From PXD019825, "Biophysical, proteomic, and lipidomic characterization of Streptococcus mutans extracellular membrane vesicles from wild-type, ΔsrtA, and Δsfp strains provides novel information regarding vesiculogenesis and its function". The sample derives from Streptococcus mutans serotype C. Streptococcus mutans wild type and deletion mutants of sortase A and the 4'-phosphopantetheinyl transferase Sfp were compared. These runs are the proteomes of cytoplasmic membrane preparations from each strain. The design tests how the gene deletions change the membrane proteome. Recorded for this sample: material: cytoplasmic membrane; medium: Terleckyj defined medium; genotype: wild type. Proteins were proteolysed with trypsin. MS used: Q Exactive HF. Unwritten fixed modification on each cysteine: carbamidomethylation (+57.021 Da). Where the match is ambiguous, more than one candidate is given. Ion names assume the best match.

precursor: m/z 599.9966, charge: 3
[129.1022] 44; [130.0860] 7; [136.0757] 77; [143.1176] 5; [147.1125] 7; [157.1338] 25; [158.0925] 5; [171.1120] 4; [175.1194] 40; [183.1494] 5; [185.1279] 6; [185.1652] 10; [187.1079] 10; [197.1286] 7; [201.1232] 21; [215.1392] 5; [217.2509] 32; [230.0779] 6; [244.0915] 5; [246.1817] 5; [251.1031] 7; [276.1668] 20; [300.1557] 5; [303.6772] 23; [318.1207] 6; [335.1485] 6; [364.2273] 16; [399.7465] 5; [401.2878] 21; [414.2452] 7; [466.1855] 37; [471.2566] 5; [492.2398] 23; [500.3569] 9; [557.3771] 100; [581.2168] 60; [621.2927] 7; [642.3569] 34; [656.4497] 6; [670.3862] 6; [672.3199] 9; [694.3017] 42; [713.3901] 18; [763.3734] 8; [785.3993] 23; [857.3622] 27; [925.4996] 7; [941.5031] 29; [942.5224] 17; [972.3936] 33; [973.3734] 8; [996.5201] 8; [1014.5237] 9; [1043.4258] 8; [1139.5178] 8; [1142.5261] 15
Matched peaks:
- y1, 175.1194
- y3, 401.2878
- y4, 500.3569
- y5, 557.3771
- y6, 656.4497
- y9, 942.5224
- b6, 672.3199
- b7, 785.3993
- b11, 1142.5261
- b12++, 621.2927
- y1-NH3, 158.0925
- y9-NH3, 925.4996
- int AGD, 244.0915
- int EGI, 300.1557
Proposed peptide: KQ(+0.98)LDEGIAGDNVGVLLR
How sure: 0.95
Other candidates: n/a
Calculated mass: 1796.9632 Da
Precursor mass error: +2.6 ppm
Intensity explained: 27%
Bond coverage: 8 of 16
From protein: Elongation factor Tu (tuf, P72483)